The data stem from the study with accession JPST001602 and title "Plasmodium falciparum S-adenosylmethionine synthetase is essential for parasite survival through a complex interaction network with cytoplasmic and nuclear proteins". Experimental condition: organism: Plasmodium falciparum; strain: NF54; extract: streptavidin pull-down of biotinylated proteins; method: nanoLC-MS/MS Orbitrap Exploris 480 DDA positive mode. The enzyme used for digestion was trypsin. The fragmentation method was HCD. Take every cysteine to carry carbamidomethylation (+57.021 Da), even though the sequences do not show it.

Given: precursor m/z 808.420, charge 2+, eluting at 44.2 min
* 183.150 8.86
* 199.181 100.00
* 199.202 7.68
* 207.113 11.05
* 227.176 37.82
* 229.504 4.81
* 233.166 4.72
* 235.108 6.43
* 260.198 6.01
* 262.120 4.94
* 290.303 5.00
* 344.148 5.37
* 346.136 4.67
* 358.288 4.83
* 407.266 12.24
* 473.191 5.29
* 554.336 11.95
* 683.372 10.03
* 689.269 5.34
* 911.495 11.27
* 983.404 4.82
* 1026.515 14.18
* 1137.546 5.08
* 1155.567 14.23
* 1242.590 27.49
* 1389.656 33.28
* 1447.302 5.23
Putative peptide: LIFSEDDIEFFIK
Certainty: almost certain
PTMs: none
Monoisotopic mass: 1614.8181 Da
Share of listed intensity explained: 84%
Bonds covered: 9 of 12
Assigned peaks:
a2	199.18
FS-CO internal	207.11
b2	227.18
FS internal	235.11
y2	260.20
DDI internal	344.15
y3	407.27
EDDI internal	473.19
y4	554.34
y5	683.37
y7	911.50
y8	1026.52
y9-H2O	1137.55
y9	1155.57
y10	1242.59
y11	1389.66